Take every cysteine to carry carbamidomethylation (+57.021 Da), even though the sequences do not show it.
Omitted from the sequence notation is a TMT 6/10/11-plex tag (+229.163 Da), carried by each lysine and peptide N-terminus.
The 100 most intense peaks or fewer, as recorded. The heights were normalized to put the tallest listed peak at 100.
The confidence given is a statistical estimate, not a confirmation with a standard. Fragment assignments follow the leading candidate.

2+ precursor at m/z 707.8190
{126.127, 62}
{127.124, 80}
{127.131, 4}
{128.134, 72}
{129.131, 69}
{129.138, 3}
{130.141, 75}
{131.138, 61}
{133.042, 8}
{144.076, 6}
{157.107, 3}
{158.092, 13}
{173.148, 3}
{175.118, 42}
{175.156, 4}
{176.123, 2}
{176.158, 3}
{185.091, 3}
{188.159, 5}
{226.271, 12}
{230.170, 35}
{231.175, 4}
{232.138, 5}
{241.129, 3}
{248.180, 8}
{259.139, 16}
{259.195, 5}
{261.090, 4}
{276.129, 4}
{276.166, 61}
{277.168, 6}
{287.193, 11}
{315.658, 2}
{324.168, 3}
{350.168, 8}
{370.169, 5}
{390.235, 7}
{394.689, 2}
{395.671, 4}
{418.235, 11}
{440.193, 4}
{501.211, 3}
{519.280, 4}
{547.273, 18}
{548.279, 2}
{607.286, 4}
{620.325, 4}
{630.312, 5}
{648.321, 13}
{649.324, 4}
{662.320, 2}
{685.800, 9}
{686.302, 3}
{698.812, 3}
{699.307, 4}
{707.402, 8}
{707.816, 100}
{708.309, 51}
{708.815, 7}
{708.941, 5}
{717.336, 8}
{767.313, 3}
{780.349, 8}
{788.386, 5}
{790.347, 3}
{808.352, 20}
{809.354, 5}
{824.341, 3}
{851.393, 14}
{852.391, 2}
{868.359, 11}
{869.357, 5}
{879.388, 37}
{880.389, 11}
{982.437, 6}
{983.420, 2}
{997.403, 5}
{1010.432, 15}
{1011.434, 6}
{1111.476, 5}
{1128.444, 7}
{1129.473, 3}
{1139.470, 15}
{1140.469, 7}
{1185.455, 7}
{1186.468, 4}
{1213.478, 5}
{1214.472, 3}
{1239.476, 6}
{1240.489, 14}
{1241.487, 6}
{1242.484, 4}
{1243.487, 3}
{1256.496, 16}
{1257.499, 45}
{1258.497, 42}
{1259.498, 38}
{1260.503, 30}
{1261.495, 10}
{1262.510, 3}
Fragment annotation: 175.118 -> y1; 276.166 -> y2; 607.286 -> y5; 767.313 -> y6; 868.359 -> y7; 997.403 -> y8; 1128.444 -> y9; 287.193 -> b1; 418.235 -> b2; 547.273 -> b3; 648.321 -> b4; 808.352 -> b5; 879.388 -> b6; 1010.432 -> b7; 1139.470 -> b8; 157.107 -> y1-18; 158.092 -> y1-17; 259.139 -> y2-17; 630.312 -> b4-18; 790.347 -> b5-18; 259.195 -> a1; 390.235 -> a2; 519.280 -> a3; 620.325 -> a4; 851.393 -> a6; 982.437 -> a7; 1111.476 -> a8; 698.812 -> precursor-18(2+); 699.307 -> precursor-17(2+); 707.816 -> precursor(2+); 261.090 -> int. ME; 133.042 -> immonium C(cam); 230.170 -> tag ion; 126.127 -> reporter ion; 127.124 -> reporter ion; 127.131 -> reporter ion; 128.134 -> reporter ion; 129.131 -> reporter ion; 129.138 -> reporter ion; 130.141 -> reporter ion; 131.138 -> reporter ion; 176.123 -> y1 M+1; 231.175 -> tag ion M+1; 277.168 -> y2 M+1; 548.279 -> b3 M+1; 649.324 -> b4 M+1; 809.354 -> b5 M+1; 852.391 -> a6 M+1; 869.357 -> y7 M+1; 880.389 -> b6 M+1; 1011.434 -> b7 M+1; 1140.469 -> b8 M+1
Peptide: GMETCAMETR, 99%
Formula: C52[13C]4H96N15[15N]O20S3
Monoisotopic mass: 1413.6253 Da
Share of listed intensity explained: 69%
Bond coverage: 9 of 9
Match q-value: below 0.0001
From protein: Cleavage stimulation factor subunit 2 tau variant (CSTF2T, Q9H0L4)
Residues: 437-446
Taxon: Homo sapiens
Order not shown by the fragments: none

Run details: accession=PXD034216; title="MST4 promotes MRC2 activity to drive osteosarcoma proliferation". The sample comes from Homo sapiens. Sample conditions: strain: SaOS-2; material: osteosarcoma cells; tmt mix: MST4 overexpression and empty vector control, three replicates each. The digestion used trypsin. Acquired on Orbitrap Fusion with HCD.